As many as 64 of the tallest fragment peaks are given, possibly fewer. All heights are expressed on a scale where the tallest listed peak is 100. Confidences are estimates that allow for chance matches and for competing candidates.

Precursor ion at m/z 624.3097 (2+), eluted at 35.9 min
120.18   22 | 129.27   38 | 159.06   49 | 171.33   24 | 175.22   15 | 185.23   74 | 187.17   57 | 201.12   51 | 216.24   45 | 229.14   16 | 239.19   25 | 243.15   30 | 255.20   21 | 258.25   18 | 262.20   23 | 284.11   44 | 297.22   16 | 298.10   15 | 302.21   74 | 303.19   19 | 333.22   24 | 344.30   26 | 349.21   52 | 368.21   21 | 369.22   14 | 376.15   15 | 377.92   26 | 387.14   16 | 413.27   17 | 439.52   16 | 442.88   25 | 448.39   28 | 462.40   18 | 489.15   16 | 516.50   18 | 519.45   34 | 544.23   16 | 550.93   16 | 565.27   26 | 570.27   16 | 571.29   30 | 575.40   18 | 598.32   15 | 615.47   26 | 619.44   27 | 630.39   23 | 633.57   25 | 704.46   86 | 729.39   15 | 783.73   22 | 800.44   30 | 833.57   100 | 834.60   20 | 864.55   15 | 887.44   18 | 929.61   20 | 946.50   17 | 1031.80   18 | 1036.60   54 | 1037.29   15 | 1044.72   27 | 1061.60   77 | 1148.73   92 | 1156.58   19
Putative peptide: VSDLEANAVSKD (very strong)
PTMs: none
Calculated mass: 1246.6041 Da
Intensity explained: 46%
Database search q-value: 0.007
Protein: Outer membrane protein SlpA (slpA, Q9RRB6)
Protein positions: 120-131
Cleavage: one end was not made by the enzyme
Assigned peaks:
159.06,a2
187.17,b2
262.20,y2
284.11,b3-H2O
302.21,b3
349.21,y3
448.39,y4
516.50,a5
519.45,y5
544.23,b5
633.57,y6
704.46,y7
729.39,b7
800.44,b8
833.57,y8
834.60,y8 M+1
929.61,y9-NH3
946.50,y9
1061.60,y10
1148.73,y11

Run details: Proteolysis was carried out with trypsin. The spectra were recorded with HCD fragmentation. Fragment m/z values are accurate only to about 0.5.